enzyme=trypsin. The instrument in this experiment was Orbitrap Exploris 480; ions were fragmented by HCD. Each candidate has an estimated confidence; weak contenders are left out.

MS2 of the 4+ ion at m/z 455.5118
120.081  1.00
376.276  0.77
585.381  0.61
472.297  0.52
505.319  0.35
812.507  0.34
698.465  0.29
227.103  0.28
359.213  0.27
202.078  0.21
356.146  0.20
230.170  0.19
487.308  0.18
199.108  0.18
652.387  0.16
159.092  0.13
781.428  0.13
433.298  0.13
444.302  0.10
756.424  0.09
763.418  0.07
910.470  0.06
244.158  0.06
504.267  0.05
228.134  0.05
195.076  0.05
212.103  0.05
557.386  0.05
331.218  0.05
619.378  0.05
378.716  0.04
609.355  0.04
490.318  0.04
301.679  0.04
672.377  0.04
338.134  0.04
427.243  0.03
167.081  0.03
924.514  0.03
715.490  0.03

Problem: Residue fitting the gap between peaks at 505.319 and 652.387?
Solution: The gap comes to 147.068. The residue that fits is phenylalanine (F), residue mass 147.068.

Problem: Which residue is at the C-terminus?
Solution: Lysine (K)

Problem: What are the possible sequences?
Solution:
- [+229.1629]-EILLNPEEFEK[+229.1629] (secure)

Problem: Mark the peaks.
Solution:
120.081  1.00 imm F
376.276  0.77 y1
585.381  0.61 b3
472.297  0.52 b2
505.319  0.35 y2
812.507  0.34 b5
698.465  0.29 b4
227.103  0.28 int PE
359.213  0.27 b1
202.078  0.21 none
356.146  0.20 int PEE
230.170  0.19 cleaved tag
487.308  0.18 y2-H2O
199.108  0.18 int PE-CO
652.387  0.16 y3
159.092  0.13 none
781.428  0.13 y4
433.298  0.13 none
444.302  0.10 a2
756.424  0.09 none
763.418  0.07 y4-H2O
910.470  0.06 y5
244.158  0.06 y2-H2O++
504.267  0.05 y6++
228.134  0.05 int LN
195.076  0.05 none
212.103  0.05 int NP
557.386  0.05 a3
331.218  0.05 a1
619.378  0.05 none
378.716  0.04 none
609.355  0.04 none
490.318  0.04 none
301.679  0.04 none
672.377  0.04 none
338.134  0.04 int PEE-H2O
427.243  0.03 none
167.081  0.03 none
924.514  0.03 none
715.490  0.03 none

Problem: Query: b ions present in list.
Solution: b1, b2, b3, b4 and b5.

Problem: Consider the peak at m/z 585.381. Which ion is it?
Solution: For m/z 585.381, the assignment is b3: the first 3 residues (EIL), charge 1+.